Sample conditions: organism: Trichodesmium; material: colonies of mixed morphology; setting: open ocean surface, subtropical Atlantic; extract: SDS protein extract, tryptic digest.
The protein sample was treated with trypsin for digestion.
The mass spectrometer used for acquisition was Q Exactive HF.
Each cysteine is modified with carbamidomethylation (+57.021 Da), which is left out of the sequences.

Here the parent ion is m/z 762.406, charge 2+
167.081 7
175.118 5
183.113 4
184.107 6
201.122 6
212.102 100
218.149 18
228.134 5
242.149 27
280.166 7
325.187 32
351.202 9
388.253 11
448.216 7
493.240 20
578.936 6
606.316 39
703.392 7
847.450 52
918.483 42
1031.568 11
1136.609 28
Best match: [Gln->pyro-Glu]-QGLPNLAGSSIDAVAK
Assignment confidence: 90%
Elemental formula: C66H110N18O23; Theoretical neutral mass: 1522.7991 Da; Bond coverage: 6 of 15; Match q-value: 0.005; Order not shown by the fragments: Q1-N5, G8-S9, S10-D12, A13-V14, A15-K16
Ion assignments:
212.102 int. PN
847.450 y9
918.483 y10
606.316 b6
325.187 int. LPN
242.149 int. LAG
493.240 b5
218.149 y2
388.253 y4
1031.568 y11
703.392 y7
201.122 y2-NH3
184.107 int. PN-CO
228.134 int. NL